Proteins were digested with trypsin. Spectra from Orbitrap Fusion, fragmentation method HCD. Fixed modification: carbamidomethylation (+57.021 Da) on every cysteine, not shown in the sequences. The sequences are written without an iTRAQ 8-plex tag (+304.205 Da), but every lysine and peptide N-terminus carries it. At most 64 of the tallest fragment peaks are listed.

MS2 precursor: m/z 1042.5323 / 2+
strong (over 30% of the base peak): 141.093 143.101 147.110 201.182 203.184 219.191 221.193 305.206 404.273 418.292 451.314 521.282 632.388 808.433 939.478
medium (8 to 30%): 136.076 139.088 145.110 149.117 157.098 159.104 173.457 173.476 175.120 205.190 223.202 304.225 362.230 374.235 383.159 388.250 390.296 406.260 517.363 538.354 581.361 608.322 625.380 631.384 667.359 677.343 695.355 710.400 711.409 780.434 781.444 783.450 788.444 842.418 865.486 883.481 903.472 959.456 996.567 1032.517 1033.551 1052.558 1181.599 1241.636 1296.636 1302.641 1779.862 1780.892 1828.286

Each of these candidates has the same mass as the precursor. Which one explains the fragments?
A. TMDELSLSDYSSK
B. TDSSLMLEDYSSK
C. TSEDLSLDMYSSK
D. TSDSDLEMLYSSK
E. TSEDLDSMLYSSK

TDSSLMLEDYSSK, option B. Matched b and y ions by option: 8 for A, 15 for B, 6 for C, 8 for D and 6 for E.

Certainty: very strong
Peak assignments: 136.08 is Imm-Y; 406.26 is b1; 451.31 is y1; 521.28 is b2; 538.35 is y2; 608.32 is b3; 625.38 is y3; 667.36 is a4; 677.34 is b4-H2O; 695.36 is b4; 780.43 is a5; 788.44 is y4; 808.43 is b5; 903.47 is y5; 939.48 is b6; 1032.52 is y6; 1033.55 is precursor-H2O++; 1052.56 is b7; 1181.60 is b8; 1296.64 is b9